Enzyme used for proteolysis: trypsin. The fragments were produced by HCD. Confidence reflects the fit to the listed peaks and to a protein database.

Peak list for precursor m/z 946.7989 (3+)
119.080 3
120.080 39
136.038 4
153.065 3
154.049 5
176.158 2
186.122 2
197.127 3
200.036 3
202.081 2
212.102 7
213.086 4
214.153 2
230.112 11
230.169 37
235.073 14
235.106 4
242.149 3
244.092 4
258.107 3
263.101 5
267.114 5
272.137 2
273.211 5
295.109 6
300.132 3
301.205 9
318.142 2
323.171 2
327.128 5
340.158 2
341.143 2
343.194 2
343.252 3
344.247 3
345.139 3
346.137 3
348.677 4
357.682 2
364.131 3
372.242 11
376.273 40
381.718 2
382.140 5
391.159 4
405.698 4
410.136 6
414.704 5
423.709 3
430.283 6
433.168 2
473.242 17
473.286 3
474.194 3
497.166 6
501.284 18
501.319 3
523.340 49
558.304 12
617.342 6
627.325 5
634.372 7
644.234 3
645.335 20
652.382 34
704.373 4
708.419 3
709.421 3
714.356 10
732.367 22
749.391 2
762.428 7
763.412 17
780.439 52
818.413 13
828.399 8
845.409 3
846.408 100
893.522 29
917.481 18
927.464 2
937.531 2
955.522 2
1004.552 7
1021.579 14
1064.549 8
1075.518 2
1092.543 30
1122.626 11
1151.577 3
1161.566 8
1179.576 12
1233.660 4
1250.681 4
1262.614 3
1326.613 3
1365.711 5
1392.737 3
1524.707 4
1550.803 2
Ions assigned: {"120.080": "immonium F", "202.081": "int. SN", "212.102": "int. QT-H2O", "214.153": "int. QI-CO", "230.112": "int. QT", "230.169": "tag ion", "235.073": "int. SM[Oxidation]", "235.106": "int. FS", "242.149": "int. QI", "244.092": "int. DQ", "258.107": "int. QE", "263.101": "int. FD", "267.114": "int. M[Oxidation]F-CO", "273.211": "a1", "295.109": "int. M[Oxidation]F", "301.205": "b1", "327.128": "int. DQT-H2O", "343.194": "int. TQI", "344.247": "a2", "345.139": "int. DQT", "364.131": "int. FSM[Oxidation]-H2O", "372.242": "b2", "376.273": "y1", "381.718": "y4-H2O^2", "382.140": "int. FSM[Oxidation]", "391.159": "int. FDQ", "410.136": "int. M[Oxidation]FD", "473.286": "a3", "497.166": "int. SM[Oxidation]FD", "501.284": "b3", "523.340": "y2", "558.304": "b4", "617.342": "a5", "627.325": "b5-H2O", "634.372": "y3-H2O", "645.335": "b5", "652.382": "y3", "704.373": "a6", "714.356": "b6-H2O", "732.367": "b6", "762.428": "y4-H2O", "763.412": "y4-NH3", "780.439": "y4", "818.413": "a7", "828.399": "b7-H2O", "846.408": "b7", "893.522": "y5", "927.464": "b8-H2O", "1004.552": "y6-NH3", "1021.579": "y6", "1064.549": "a9", "1075.518": "b9-NH3", "1092.543": "b9", "1122.626": "y7", "1151.577": "a10", "1161.566": "b10-H2O", "1179.576": "b10", "1233.660": "y8-NH3", "1250.681": "y8", "1262.614": "b11-CH4SO", "1326.613": "b11", "1365.711": "y9", "1524.707": "b13-CH4SO"}
Proposed peptides:
- [TMT6plex]-AAEGSSNVFSM[Oxidation]FDQTQIQEFK[TMT6plex]	very high, 99%
PTMs: a TMT 6/10/11-plex tag on the N-terminus, oxidation on M11 and a TMT 6/10/11-plex tag on K21
Elemental formula: C119[13C]8H194N28[15N]2O41S
Intensity explained: 85%
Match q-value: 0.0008
Measured neutral mass: 2837.375 Da
Cleavage: one end was not made by the enzyme